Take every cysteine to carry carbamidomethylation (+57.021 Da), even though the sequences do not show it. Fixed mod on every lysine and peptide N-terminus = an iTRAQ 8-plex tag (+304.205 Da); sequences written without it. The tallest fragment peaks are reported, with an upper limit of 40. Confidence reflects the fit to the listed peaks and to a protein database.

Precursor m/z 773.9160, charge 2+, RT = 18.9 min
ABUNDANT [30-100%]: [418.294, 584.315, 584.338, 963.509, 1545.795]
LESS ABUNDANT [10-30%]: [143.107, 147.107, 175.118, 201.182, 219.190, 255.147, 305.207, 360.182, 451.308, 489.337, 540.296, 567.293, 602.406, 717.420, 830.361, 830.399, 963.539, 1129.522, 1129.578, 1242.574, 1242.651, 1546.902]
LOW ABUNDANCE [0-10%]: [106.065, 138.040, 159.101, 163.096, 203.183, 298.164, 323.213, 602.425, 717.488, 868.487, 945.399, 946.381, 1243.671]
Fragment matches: 584.315 y5 | 418.294 b1 | 963.509 b6 | 489.337 b2 | 1129.522 y10 | 830.399 y7 | 175.118 y1 | 567.293 y5-NH3 | 255.147 y2-NH3 | 602.425 b3 | 945.399 y8
Candidate: IAIN(deam)MDPNTPR (85%); or other (15%)
Modified residues: deamidation on N4; Precursor error: +3.0 ppm; Explained intensity: 43%; Bonds covered: 6 of 10; Neutral mass: 1545.817 Da; Order not shown by the fragments: M5-D6, P7-P10

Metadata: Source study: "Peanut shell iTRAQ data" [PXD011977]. Sample from Arachis hypogaea. Sample conditions: run type: fraction series; material: shell; extract: high-pH reversed-phase peptide fraction; itraq channels: mixed treatment conditions. Proteolysis was carried out with trypsin. Acquired on TripleTOF 5600.